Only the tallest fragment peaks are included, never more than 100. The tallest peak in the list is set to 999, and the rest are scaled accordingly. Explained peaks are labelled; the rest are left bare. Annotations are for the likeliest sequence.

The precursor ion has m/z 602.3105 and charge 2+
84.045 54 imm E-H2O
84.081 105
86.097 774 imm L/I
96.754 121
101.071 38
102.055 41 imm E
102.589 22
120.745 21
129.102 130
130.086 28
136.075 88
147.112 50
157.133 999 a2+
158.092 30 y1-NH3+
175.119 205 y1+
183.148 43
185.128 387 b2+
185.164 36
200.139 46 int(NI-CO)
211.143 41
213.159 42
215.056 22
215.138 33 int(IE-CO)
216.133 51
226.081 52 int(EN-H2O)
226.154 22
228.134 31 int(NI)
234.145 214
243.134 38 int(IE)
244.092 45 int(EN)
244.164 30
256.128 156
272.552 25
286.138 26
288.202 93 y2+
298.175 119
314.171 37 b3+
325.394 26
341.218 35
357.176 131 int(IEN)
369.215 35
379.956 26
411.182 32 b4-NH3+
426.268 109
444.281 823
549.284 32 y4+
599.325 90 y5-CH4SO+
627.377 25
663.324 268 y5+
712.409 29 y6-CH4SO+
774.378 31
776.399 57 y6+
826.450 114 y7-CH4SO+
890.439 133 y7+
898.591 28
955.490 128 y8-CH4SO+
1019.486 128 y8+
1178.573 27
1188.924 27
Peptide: AIENINNM[+15.9949]LR (99%)
Modifications: oxidation on M8
Elemental formula: C49H86N16O17S
Calculated mass: 1202.6078 Da
Precursor mass error: -1.1 ppm
Observed mass: 1202.606 Da
Residues the ladder does not order: A1-I2, N7-M8

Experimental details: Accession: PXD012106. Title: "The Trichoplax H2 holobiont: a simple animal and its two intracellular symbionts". Species of origin: Trichoplax sp. H2. Sample details: material: whole animals. Digest: trypsin. Instrument used: Q Exactive. Fragmentation used: HCD.